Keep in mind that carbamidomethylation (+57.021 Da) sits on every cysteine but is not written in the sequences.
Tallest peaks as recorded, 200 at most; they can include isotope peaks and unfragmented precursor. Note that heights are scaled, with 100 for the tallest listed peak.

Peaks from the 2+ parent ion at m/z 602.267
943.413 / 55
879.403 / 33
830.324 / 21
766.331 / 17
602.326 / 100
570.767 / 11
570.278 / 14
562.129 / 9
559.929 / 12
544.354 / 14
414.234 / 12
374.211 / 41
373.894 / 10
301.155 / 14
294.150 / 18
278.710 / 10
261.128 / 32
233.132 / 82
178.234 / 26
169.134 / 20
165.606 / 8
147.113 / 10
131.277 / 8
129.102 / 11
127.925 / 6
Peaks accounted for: 129.102 = y1-H2O+ | 147.113 = y1+ | 233.132 = a2+ | 261.128 = b2+ | 294.150 = y2+ | 374.211 = b3+ | 766.331 = y6-CH4SO+ | 830.324 = y6+ | 943.413 = y7+
Likeliest peptide: M[Oxidation]LIEYEDM[Oxidation]K - high
Modifications: oxidation on M1 and oxidation on M8; Molecular formula: C51H82N10O19S2; Share of listed intensity explained: 48%; Backbone bonds with an ion: 4 of 8; Observed mass: 1202.519 Da

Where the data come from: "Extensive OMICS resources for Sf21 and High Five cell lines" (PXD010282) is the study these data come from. Organisms in this study: Spodoptera frugiperda and Trichoplusia ni. Conditions of this sample: strain: High Five; material: cells; extract: tryptic peptides, high pH reversed-phase prefractionated; method: MaxQuant Andromeda peak list, HCD FTMS. Digestion of the proteins employed trypsin. The peak lists were processed by MaxQuant, which moves fragments of known charge to their 1+ m/z.